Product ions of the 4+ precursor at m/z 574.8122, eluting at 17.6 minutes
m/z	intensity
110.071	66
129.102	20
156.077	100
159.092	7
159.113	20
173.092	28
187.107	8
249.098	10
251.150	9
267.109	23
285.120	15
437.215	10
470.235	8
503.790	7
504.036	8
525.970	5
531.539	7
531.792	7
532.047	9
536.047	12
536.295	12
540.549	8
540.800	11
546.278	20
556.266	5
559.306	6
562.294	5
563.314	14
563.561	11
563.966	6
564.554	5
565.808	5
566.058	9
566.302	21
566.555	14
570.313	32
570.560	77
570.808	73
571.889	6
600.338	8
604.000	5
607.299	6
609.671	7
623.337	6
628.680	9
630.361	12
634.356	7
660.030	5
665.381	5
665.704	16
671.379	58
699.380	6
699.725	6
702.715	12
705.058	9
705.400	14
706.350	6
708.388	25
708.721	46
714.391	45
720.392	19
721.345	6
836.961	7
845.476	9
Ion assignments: 156.077: y1+, 570.560: parent-NH3++++, 570.808: parent-NH3++++ isotope, 110.071: imm. H, 671.379: b17+++, 714.391: b18+++, 570.313: parent-H2O++++, 267.109: y2-H2O+, 285.120: y2+, 630.361: b11-NH3++, 628.680: b16+++, 845.476: b14++, 470.235: y4+, 159.092: imm. W, 836.961: b14-NH3++, 609.671: b15+++, 607.299: y5+, 721.345: y6+, 525.970: b13+++
Peptide candidates:
  QRIIRTGRTGHWLNHGKEH	strong, 90%
PTMs: none
Molecular formula: C99H158N38O26
Calculated monoisotopic mass: 2295.2209 Da
Precursor mass error: -0.5 ppm
Matched intensity: 53%
Cleavages seen: 6 of 18
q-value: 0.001
From protein: N(6)-adenosine-methyltransferase catalytic subunit METTL3 (METTL3, Q86U44)
Protein positions: 464-482
Measured neutral mass: 2295.220 Da
Order not fixed by the main ion series: Q1-L13

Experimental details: The study's record names Escherichia coli and Homo sapiens. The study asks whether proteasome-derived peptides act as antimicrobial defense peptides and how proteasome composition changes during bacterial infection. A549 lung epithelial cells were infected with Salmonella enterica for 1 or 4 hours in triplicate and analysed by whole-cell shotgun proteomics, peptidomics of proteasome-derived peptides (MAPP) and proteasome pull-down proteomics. Undigested sample; no protease applied. Instrument: Orbitrap Exploris 480 (fragmentation by HCD).